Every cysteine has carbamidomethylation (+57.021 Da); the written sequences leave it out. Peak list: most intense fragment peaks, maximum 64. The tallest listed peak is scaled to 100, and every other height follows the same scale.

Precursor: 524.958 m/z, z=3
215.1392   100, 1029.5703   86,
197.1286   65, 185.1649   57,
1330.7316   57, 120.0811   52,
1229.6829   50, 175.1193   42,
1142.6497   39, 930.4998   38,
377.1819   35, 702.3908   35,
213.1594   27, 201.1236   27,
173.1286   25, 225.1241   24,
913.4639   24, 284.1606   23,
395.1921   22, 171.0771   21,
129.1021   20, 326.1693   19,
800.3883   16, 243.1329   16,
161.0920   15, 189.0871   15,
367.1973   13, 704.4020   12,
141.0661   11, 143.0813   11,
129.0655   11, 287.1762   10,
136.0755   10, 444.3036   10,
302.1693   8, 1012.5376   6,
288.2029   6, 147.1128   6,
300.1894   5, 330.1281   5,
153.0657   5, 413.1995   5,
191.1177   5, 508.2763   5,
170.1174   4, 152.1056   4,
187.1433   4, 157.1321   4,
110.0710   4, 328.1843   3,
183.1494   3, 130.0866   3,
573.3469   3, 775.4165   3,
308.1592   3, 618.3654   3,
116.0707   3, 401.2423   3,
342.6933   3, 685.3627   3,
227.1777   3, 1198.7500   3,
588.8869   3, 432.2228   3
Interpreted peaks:
ion	m/z
y1 +R	175.1193
y2 +L	288.2029
y3 +R	444.3036
y4 +E	573.3469
y4(2+)	287.1762
y5 +E	702.3908
y7 +LD	930.4998
y8 +V	1029.5703
y9 +L	1142.6497
y10 +S	1229.6829
y11 +T	1330.7316
b2 +EL	243.1329
y5-NH3	685.3627
y5-H2O(2+)	342.6933
y6-NH3	800.3883
y7-NH3	913.4639
y8-NH3	1012.5376
b2-H2O	225.1241
b3-H2O	326.1693
b4-H2O	413.1995
a2	215.1392
TS-CO internal	161.0920
TS-H2O internal	171.0771
SL-CO internal	173.1286
LV-CO internal	185.1649
TS internal	189.0871
SL internal	201.1236
LV internal	213.1594
LTS-H2O internal	284.1606
SLV internal	300.1894
LTS internal	302.1693
VLD internal	328.1843
TSLV internal	401.2423
Top hit: ELTSLVLDEERLR
Probability: 0.99
Alternative assignments: none found
PTMs: none | Chemical formula: C67H117N19O24 | Explained intensity: 71% | Measured neutral mass: 1571.852 Da | Residues the ladder does not order: E1-L2, L7-D8

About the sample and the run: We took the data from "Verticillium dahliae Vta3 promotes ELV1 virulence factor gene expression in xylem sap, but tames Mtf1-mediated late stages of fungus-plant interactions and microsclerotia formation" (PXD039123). Sample species: Verticillium dahliae JR2. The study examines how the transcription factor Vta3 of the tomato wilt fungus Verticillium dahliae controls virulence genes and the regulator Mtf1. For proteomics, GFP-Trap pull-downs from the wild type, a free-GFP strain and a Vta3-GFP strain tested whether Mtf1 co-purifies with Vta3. The sample: strain: JR2; material: mycelium; medium: potato dextrose medium; time: 5 days growth; extract: GFP-Trap pull-down eluate. Enzyme: trypsin. The mass spectrometer was Q Exactive HF. Peaks come from MaxQuant's processed lists, in which most multiply charged fragments are given as 1+.